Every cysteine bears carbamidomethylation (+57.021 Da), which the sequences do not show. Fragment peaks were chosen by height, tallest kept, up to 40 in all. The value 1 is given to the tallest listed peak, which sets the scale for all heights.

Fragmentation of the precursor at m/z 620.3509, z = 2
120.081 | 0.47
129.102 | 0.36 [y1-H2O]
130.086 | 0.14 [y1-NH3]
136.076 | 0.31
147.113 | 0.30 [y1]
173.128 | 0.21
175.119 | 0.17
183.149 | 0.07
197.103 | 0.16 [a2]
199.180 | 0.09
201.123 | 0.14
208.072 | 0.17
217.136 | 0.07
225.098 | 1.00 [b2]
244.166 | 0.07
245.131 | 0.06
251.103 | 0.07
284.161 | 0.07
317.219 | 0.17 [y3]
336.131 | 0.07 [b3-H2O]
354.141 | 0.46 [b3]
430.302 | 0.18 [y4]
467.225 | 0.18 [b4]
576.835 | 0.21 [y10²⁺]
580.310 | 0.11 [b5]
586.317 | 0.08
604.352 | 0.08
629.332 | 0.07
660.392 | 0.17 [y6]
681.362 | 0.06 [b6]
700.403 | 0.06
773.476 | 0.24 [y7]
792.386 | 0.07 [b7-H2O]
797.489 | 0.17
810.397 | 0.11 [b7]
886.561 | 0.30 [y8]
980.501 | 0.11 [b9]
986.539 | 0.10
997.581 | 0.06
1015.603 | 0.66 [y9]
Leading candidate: SHELLTELGLK (prob. 99%)
Modifications: none
Molecular formula: C55H94N14O18
Matched intensity: 66%
Cleavages seen: 10 of 10
Measured neutral mass: 1238.687 Da

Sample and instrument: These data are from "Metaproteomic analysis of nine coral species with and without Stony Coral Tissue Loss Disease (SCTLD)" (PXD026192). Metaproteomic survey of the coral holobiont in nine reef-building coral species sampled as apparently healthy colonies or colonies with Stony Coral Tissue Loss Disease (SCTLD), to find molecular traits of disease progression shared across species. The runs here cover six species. Recorded for this sample: organism: Dichocoenia stokesii; material: coral nubbin (tissue with skeleton). Peptides were generated by digestion with trypsin. For these measurements the instrument was Orbitrap Fusion Lumos.